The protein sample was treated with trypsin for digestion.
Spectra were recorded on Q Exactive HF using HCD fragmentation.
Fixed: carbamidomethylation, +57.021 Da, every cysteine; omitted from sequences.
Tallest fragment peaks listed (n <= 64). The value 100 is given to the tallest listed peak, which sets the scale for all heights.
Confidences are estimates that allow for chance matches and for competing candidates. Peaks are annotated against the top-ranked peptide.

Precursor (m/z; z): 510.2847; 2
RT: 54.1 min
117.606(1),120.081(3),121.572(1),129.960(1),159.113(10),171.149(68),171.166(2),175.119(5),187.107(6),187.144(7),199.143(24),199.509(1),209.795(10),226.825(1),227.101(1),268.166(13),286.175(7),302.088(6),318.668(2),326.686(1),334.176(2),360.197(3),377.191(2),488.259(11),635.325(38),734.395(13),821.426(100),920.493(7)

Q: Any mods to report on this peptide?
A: The answer is no.

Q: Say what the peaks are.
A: [(175.12, "y1+ +R"), (360.20, "y3+ +NA"), (488.26, "y4+ +Q"), (635.33, "y5+ +F"), (734.40, "y6+ +V"), (821.43, "y7+ +S"), (920.49, "y8+ +V"), (199.14, "b2+ +VV"), (286.18, "b3+ +S"), (268.17, "b3-H2O+"), (171.15, "a2+"), (159.11, "internal-VS-CO"), (187.11, "internal-VS"), (334.18, "internal-SVF"), (120.08, "immonium F")]

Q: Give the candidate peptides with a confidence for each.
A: VVSVFQNAR
Match confidence: 99%